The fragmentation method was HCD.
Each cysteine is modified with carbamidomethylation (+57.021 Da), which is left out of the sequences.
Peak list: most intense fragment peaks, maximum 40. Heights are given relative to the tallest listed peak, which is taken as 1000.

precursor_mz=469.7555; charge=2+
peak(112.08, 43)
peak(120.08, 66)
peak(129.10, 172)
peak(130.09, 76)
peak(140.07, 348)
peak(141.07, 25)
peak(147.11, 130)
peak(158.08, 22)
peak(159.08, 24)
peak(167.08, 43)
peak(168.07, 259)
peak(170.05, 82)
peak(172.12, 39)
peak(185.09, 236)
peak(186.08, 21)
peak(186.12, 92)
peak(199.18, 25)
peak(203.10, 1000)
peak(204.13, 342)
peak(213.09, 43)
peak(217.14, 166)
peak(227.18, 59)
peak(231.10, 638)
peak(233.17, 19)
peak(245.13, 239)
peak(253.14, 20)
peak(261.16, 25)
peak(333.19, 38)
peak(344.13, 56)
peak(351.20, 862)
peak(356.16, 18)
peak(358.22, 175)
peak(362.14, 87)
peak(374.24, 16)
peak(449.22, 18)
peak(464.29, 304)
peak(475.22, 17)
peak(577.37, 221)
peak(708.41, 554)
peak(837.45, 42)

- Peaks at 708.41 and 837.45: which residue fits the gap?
  The gap amounts to 129.04; the matching residue is glutamate (E) at residue mass 129.04.

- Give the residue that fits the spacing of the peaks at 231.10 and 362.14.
  The difference is 131.04, which corresponds to methionine (M), residue mass 131.04.

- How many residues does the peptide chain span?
  A total of 8 residues.

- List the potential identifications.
  TEMLIFGK (0.99)

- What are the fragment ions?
  203.10 a2+, 351.20 y3+, 231.10 b2+, 708.41 y6+, 204.13 y2+, 464.29 y4+, 245.13 int(ML), 577.37 y5+, 358.22 int(MLI), 129.10 y1-H2O+, 217.14 int(ML-CO), 147.11 y1+, 186.12 y2-H2O+, 362.14 b3+, 130.09 y1-NH3+, 120.08 immonium F, 227.18 int(LI), 344.13 b3-H2O+, 213.09 b2-H2O+, 837.45 y7+, 333.19 y3-H2O+, 199.18 int(LI-CO), 261.16 int(IF), 233.17 int(IF-CO), 475.22 b4+, 374.24 int(LIF)

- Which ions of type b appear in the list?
  b2, b3 and b4.

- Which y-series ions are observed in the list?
  y1, y2, y3, y4, y5, y6 and y7.

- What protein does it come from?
  Enoyl-CoA delta isomerase 2 (ECI2, O75521), residues 297 to 304.